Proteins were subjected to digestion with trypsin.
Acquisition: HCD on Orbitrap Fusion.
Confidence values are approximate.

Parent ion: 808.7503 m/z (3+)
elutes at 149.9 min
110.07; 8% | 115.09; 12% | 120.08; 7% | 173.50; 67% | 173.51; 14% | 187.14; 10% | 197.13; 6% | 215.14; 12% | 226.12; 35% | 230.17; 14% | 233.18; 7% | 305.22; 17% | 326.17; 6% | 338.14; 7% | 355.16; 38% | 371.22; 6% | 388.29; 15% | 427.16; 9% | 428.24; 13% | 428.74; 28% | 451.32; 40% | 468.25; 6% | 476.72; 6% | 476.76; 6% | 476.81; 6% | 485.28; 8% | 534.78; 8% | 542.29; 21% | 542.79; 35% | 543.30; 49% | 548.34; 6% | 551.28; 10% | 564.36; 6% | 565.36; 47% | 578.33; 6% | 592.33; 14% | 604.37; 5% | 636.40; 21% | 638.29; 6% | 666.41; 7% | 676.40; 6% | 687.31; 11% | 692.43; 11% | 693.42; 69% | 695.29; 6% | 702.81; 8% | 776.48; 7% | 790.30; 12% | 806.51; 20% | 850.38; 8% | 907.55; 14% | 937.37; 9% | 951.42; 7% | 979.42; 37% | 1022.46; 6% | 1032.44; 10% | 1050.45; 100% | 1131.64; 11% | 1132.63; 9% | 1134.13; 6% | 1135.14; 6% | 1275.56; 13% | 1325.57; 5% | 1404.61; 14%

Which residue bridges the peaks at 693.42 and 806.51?
Here the gap is 113.09, a match for leucine or isoleucine (L/I) with its residue mass of 113.08.

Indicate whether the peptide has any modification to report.
Yes. Modification list: a TMTpro tag on K19.

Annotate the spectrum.
imm. H (110.07), imm. F (120.08), internal IT-CO (187.14), internal IT-H2O (197.13), internal IT (215.14), internal PQ (226.12), intact tag (305.22), internal PQE (355.16), internal SSHD (427.16), y1+ (451.32), internal PQEI (468.25), y2-NH3+ (548.34), y2+ (565.36), y3+ (636.40), b11++ (638.29), y4-NH3+ (676.40), b6+ (687.31), y4+ (693.42), b12++ (702.81), y5+ (806.51), b7+ (850.38), y6+ (907.55), a8+ (951.42), b8+ (979.42), a9+ (1022.46), b9-H2O+ (1032.44), b9+ (1050.45), b11+ (1275.56), b12+ (1404.61)

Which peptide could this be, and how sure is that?
LFSSHDYEAPQEITLGANK(tmtpro), 99%

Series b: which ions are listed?
b6, b7, b8, b9, b11 and b12.

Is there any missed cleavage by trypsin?
No.

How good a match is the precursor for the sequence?
Expected m/z 808.7504; deviation -0.1 ppm.

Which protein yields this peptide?
Peptidyl-prolyl cis-trans isomerase FKBP10 (Fkbp10, Q61576), residues 415 to 433.